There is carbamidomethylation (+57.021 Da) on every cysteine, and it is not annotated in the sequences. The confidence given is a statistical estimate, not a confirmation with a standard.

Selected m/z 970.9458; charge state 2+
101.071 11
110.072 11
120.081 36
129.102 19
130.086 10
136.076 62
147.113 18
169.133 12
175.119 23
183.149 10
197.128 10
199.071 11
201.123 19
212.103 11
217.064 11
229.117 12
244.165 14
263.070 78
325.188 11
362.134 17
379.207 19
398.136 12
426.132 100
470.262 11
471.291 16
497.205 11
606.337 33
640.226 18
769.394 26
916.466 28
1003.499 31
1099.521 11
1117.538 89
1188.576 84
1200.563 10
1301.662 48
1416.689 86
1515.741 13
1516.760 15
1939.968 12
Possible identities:
1) M[Oxidation]DYVDLANSFYGGIGFR (confidence 99%)
Modifications: oxidation on M1
Mass error: -0.2 ppm
Matched intensity: 79%
Bond coverage: 12 of 16
Precursor neutral mass: 1939.877 Da
Peak assignments:
101.071 11 n/a
110.072 11 n/a
120.081 36 imm. F
129.102 19 n/a
130.086 10 n/a
136.076 62 imm. Y
147.113 18 n/a
169.133 12 n/a
175.119 23 y1
183.149 10 n/a
197.128 10 n/a
199.071 11 b2-CH4SO
201.123 19 int(DL-CO)
212.103 11 n/a
217.064 11 n/a
229.117 12 int(DL)
244.165 14 n/a
263.070 78 b2
325.188 11 n/a
362.134 17 b3-CH4SO
379.207 19 y3
398.136 12 a3
426.132 100 b3
470.262 11 n/a
471.291 16 n/a
497.205 11 n/a
606.337 33 y6
640.226 18 b5
769.394 26 y7
916.466 28 y8
1003.499 31 y9
1099.521 11 y10-H2O
1117.538 89 y10
1188.576 84 y11
1200.563 10 n/a
1301.662 48 y12
1416.689 86 y13
1515.741 13 y14
1516.760 15 n/a
1939.968 12 n/a

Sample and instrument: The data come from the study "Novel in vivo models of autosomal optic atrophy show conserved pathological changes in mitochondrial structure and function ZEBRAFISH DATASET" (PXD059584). The sample material stems from Danio rerio. Recorded for this sample: material: larval heads. Peptides were generated by digestion with trypsin. These spectra were measured on Q Exactive. These are deconvoluted peaks, so an ion of higher charge, the precursor included, can appear at its 1+ m/z.